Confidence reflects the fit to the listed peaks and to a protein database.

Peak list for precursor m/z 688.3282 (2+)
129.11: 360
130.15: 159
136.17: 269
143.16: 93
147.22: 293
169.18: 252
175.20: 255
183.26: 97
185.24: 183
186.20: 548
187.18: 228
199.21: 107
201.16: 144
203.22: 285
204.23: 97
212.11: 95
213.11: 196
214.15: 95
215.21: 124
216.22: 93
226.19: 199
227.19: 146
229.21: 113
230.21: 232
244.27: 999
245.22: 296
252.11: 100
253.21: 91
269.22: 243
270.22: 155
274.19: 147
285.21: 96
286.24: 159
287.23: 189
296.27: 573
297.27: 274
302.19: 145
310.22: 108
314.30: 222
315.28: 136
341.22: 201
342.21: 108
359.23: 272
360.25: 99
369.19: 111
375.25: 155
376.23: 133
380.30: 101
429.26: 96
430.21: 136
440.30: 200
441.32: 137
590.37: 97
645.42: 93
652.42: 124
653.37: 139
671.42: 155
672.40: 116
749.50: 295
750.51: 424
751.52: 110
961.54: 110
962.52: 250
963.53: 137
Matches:
* GQTQPDPENVYK | 99%
Monoisotopic mass: 1374.6416 Da | Mass error: +0.2 ppm | Intensity explained: 23% | Bonds covered: 7 of 11 | Protein: Poly [ADP-ribose] polymerase (552095, A0A7M7RB73) | Taxon: Apis mellifera | Residues whose order the peaks leave open: G1-Q2, P5-D6, E8-V10
Identified fragments:
147.22 → y1
310.22 → y2
652.42 → y5
749.50 → y6
961.54 → y8
186.20 → b2
287.23 → b3
129.11 → y1-H2O
169.18 → b2-NH3
269.22 → b3-H2O
136.17 → imm Y

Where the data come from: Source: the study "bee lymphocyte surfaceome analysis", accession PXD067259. Biological source: Apis mellifera. Recorded for this sample: material: hemocytes; extract: cell-surface tryptic shaving peptides. Digestion: trypsin. The fragmentation method was HCD, and the measurements were made on Orbitrap Exploris 240. MS2 resolution: low (0.5 m/z tolerance).